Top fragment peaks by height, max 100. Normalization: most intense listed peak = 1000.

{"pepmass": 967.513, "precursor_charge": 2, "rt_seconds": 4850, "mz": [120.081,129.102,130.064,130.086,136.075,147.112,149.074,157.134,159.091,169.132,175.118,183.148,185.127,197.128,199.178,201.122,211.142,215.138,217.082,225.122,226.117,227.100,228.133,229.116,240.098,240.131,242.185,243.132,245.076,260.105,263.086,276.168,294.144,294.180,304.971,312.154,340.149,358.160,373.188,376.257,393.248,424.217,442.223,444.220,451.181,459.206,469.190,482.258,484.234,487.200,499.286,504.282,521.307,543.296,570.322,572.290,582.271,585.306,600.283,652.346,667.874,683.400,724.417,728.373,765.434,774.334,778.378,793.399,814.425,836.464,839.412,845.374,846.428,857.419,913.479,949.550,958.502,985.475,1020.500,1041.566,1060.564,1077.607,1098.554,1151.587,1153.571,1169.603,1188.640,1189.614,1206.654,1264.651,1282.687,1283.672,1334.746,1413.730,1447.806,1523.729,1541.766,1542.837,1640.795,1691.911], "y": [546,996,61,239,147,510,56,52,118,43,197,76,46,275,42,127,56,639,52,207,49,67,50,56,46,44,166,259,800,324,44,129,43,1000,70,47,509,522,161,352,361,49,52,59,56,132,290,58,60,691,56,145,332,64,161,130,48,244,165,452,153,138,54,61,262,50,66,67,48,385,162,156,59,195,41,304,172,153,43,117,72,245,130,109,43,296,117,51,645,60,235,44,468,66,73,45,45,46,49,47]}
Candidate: EIDELKEQLAIMQVFK - 99%
Matched intensity: 81% | Backbone bonds with an ion: 14 of 15 | Protein match: Predicted gene 4779 (Gm4779, A0A1B0GR91) | Residues: 540-555
Peak annotations: 120.08 is F immonium; 129.10 is y1-H2O; 130.09 is y1-NH3; 147.11 is y1; 157.13 is internal LA-CO; 185.13 is internal LA; 201.12 is internal ID-CO; 215.14 is a2; 217.08 is internal DE-CO; 225.12 is b2-H2O; 228.13 is internal QV; 229.12 is internal ID; 242.19 is internal LK; 243.13 is b2; 245.08 is internal DE; 260.11 is internal MQ; 276.17 is y2-H2O; 294.18 is y2; 340.15 is b3-H2O; 358.16 is b3; 373.19 is internal IMQ; 393.25 is y3; 459.21 is a4; 469.19 is b4-H2O; 484.23 is b8-H2O^2; 487.20 is b4; 499.29 is internal LKEQ; 504.28 is y4-NH3; 521.31 is y4; 572.29 is a5; 582.27 is b5-H2O; 585.31 is b10^2; 600.28 is b5; 652.35 is y5; 667.87 is y11^2; 724.42 is y12^2; 728.37 is b6; 765.43 is y6; 836.46 is y7; 839.41 is b7-H2O; 857.42 is b7; 949.55 is y8; 958.50 is p-H2O^2; 985.48 is b8; 1077.61 is y9; 1098.55 is b9; 1151.59 is b10-H2O; 1169.60 is b10; 1188.64 is y10-H2O; 1189.61 is y10-NH3; 1206.65 is y10; 1282.69 is b11; 1334.75 is y11; 1413.73 is b12; 1447.81 is y12; 1541.77 is b13; 1691.91 is y14

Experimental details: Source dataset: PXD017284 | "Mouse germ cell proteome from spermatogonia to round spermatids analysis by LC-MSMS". Species sampled: Mus musculus. Sample details: material: male germ cells; fraction: fraction 3. Protein cleavage by trypsin. Data were collected with HCD fragmentation on Q Exactive HF.